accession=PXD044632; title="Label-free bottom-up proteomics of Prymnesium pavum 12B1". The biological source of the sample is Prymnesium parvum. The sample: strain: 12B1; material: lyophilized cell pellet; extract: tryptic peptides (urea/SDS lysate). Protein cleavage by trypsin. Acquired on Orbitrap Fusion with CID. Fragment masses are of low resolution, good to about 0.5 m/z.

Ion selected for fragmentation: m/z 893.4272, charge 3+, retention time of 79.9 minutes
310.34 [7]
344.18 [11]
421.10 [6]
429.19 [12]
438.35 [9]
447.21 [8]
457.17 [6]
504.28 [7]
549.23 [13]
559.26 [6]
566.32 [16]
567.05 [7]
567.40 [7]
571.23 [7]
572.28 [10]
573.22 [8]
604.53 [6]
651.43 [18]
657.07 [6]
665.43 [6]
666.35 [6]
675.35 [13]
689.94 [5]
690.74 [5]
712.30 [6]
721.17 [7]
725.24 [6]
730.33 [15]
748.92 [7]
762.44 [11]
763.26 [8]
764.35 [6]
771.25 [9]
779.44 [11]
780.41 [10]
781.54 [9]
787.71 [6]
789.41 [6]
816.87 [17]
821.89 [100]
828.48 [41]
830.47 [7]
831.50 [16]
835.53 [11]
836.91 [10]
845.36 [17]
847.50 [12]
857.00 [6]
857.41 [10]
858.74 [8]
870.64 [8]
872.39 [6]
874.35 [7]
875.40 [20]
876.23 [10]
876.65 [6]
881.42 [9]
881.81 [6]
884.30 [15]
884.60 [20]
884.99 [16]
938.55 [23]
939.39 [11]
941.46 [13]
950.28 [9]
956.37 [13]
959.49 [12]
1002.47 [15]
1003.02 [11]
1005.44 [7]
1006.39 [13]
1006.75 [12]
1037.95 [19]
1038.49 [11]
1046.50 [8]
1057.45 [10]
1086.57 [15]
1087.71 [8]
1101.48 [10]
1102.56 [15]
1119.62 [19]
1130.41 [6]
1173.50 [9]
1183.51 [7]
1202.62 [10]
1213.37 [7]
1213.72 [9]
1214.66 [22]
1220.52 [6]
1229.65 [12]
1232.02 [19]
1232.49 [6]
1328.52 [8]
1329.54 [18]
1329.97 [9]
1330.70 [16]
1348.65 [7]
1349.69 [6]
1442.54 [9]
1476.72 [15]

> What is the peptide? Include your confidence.
GSAPQYASQRPADDDLNLQFGGSVGK
Probability correct: 0.99

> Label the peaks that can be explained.
y5-H2O (429.19); y5 (447.21); y6 (504.28); b11(2+) (572.28); y7 (651.43); b13(2+) (665.43); b7 or y13(2+) (675.35); b8 (762.44); y8 (779.44); y16(2+) (816.87); y23(3+) (821.89); b16(2+) (836.91); b9-H2O (872.39); y9-NH3 (875.40); y9-NH3 iso1 (876.23); b17-H2O(2+) (884.99); b18-H2O(2+) (941.46); y19(2+) (1002.47); y10 (1006.39); y20(2+) (1037.95); b10 (1046.50); y11-NH3 (1102.56); y11 or y21(2+) (1119.62); y22(2+) (1183.51); b12 (1214.66); y23(2+) (1232.02); b13 (1329.54)